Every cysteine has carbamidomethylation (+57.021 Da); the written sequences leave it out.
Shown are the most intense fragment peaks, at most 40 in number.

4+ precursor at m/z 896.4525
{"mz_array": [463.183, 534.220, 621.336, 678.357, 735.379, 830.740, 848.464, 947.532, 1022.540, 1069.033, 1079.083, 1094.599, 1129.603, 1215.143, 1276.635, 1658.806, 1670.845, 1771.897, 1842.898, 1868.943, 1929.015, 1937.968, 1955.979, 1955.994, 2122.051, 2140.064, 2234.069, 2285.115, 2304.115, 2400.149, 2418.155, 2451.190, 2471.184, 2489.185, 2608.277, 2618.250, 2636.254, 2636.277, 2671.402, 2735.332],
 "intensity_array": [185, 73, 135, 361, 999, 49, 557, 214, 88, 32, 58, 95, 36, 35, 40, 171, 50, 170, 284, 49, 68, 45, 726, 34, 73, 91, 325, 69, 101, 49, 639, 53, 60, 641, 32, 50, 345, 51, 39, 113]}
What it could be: {"SPPPVLVLHGHYGGCVGDLPSYDAFVLGGPYSVR": "high"}
Molecular formula: C165H244N42O46S
Monoisotopic mass: 3581.7766 Da
Mass error: +1.2 ppm
Intensity explained: 81%
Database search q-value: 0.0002
Observed mass: 3581.781 Da
Order not fixed by the main ion series: S1-V16, G17-D18, P20-S21, Y22-D23, P30-R34
Labelled peaks:
internal PSYD 463.183
internal PSYDA 534.220
y(5) 621.336
y(6) 678.357
y(7) 735.379
y(8) 848.464
y(9) 947.532
y(10) 1094.599
b(16) 1670.845
b(18) 1842.898
b(19)-H2O 1937.968
b(19) 1955.979
b(21)-H2O 2122.051
b(21) 2140.064
b(22)-H2O 2285.115
b(23)-H2O 2400.149
b(23) 2418.155
b(24)-H2O 2471.184
b(24) 2489.185
a(25) 2608.277
b(25)-H2O 2618.250
b(25) 2636.254
b(26) 2735.332

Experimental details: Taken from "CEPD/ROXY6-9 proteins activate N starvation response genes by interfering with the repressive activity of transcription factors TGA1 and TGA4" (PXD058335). Taxonomy: Arabidopsis thaliana. Conditions of this sample: strain: Col-0; material: root; treatment: biotin 150 µM, 1 h; extract: streptavidin pull-down of biotinylated proteins. Peptides were generated by digestion with trypsin. The experiment used Q Exactive HF as its mass spectrometer. The software merged each recognised isotope cluster into one peak at charge 1.